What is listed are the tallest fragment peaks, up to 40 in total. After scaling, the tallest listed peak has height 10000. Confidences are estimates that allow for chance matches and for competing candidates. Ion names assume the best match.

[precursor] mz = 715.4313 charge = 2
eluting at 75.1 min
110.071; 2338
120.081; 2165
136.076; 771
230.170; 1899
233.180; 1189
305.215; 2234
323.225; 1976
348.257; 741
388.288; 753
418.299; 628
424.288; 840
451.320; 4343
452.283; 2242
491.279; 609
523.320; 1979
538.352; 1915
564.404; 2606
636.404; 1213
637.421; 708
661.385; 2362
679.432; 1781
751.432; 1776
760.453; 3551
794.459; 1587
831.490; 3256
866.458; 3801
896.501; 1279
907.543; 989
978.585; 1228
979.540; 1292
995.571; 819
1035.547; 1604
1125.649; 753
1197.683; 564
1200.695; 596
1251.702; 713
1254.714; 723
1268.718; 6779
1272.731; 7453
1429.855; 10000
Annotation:
451.320 y1 +K(tmtpro)
564.404 y2 +L
679.432 y3 +D
794.459 y4 +D
907.543 y5 +I
978.585 y6 +A
452.283 b1 +(tmtpro)-F
523.320 b2 +A
636.404 b3 +I
751.432 b4 +D
866.458 b5 +D
979.540 b6 +L
424.288 a1
1429.855 precursor
120.081 imm(F)
305.215 whole tag
Peptide: (tmtpro)-FAIDDLK(tmtpro)
Certainty: 99%
Modified residues: a TMTpro tag on the N-terminus and a TMTpro tag on K7; Formula: C54[13C]14H110N10[15N]4O18; Mass error: +0.5 ppm; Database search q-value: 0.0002; Stretches of unproven order: none

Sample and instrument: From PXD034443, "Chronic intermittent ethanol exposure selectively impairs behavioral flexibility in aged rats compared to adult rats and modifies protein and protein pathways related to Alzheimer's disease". Source species: Rattus norvegicus. The sample: material: hippocampus; time: aged (70 weeks old at start); tmt mix: ethanol gavage and water gavage rats; fraction: 7. Digested with trypsin. The peptides were measured on Q Exactive HF.